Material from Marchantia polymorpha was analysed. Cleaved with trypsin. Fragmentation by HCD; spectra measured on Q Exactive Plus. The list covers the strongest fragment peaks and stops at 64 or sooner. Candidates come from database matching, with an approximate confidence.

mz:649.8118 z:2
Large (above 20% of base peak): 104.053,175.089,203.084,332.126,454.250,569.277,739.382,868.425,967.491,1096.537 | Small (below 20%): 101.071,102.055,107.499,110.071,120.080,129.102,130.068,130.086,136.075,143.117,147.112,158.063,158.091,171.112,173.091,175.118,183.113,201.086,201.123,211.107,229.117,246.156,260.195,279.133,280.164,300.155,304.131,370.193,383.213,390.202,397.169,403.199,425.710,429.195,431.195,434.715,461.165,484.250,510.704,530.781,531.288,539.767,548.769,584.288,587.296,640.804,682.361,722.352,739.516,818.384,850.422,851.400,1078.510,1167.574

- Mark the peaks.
  175.118 is y1 | 246.156 is y2 | 383.213 is y3 | 454.250 is y4 | 569.277 is y5 | 682.361 is y6 | 739.382 is y7 | 370.193 is y7^2 | 868.425 is y8 | 434.715 is y8^2 | 967.491 is y9 | 484.250 is y9^2 | 1096.537 is y10 | 548.769 is y10^2 | 1167.574 is y11 | 584.288 is y11^2 | 203.084 is b2 | 332.126 is b3 | 431.195 is b4 | 158.091 is y1-17 | 722.352 is y7-17 | 851.400 is y8-17 | 425.710 is y8-18^2 | 539.767 is y10-18^2 | 175.089 is a2 | 304.131 is a3 | 403.199 is a4 | 640.804 is p-18^2 | 143.117 is GL-28 internal | 171.112 is GL internal | 173.091 is AE-28 internal | 201.086 is AE internal | 201.123 is EV-28 internal | 211.107 is EV-18 internal | 229.117 is EV internal | 300.155 is AEV internal | 429.195 is AEVE internal | 102.055 is Imm-E | 104.053 is Imm-M | 110.071 is Imm-H

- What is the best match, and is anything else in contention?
  MAEVEGLDAHAR (0.99)

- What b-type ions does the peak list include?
  b2, b3 and b4.